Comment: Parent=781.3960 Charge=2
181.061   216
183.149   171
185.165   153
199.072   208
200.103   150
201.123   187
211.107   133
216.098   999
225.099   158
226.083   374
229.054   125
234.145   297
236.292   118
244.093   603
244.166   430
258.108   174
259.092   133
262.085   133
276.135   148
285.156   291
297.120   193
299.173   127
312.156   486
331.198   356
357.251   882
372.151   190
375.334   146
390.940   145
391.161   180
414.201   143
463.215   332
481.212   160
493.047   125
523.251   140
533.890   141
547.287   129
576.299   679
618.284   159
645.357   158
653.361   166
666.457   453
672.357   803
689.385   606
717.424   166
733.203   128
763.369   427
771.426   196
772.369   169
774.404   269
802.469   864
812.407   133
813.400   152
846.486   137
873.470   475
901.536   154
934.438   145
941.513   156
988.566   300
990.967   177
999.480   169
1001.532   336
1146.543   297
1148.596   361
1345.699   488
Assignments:
* 244.166 = y2
* 285.156 = b3
* 331.198 = y3
* 414.201 = b4
* 645.357 = y6
* 774.404 = y7
* 873.470 = y8
* 1001.532 = y9
* 1148.596 = y10
Likeliest peptide: AVNEFQVESNISPK (prob. 99%)
PTMs: none | Elemental formula: C68H108N18O24 | Monoisotopic mass: 1560.7784 Da | Intensity explained: 16% | Bond coverage: 8 of 13 | From protein: Pre-mRNA-splicing factor 38 (PRP38, Q00723) | Position in protein: 2-15 | Organism: Saccharomyces cerevisiae | Stretches of unproven order: A1-N3, S9-I11, P13-K14

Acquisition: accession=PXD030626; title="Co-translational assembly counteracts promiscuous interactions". The sample is from Saccharomyces cerevisiae. Cleaved with trypsin. Instrument used: Orbitrap Fusion Lumos. Charge deconvolution was applied to those fragments whose charge was readable.